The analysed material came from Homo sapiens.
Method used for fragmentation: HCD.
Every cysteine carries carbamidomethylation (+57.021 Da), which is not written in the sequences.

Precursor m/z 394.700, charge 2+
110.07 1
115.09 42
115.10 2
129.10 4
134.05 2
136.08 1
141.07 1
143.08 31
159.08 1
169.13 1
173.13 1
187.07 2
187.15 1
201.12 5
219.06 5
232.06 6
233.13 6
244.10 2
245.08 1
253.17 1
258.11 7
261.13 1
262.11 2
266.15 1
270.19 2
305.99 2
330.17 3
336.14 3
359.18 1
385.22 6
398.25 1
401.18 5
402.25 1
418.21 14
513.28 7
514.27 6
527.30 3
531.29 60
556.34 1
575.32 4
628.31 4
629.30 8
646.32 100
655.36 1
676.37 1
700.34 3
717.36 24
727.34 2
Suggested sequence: AADLRQD
Confidence in the match: 0.99
Formula: C31H53N11O13
Calculated monoisotopic mass: 787.3824 Da
Bond coverage: 6 of 6
Taxon: Homo sapiens
Order not shown by the fragments: none
Annotation:
y1: 134.05
y2: 262.11
y3: 418.21
y4: 531.29
y4²⁺: 266.15
y5: 646.32
y6: 717.36
y6²⁺: 359.18
b2: 143.08
b3: 258.11
b5: 527.30
b6: 655.36
y2-H2O: 244.10
y2-NH3: 245.08
y3-NH3: 401.18
y4-H2O: 513.28
y5-H2O: 628.31
y5-NH3: 629.30
y6-NH3: 700.34
a2: 115.09
AD-CO internal: 159.08
AD internal: 187.07
LR internal: 270.19
DLR internal: 385.22
LRQ internal: 398.25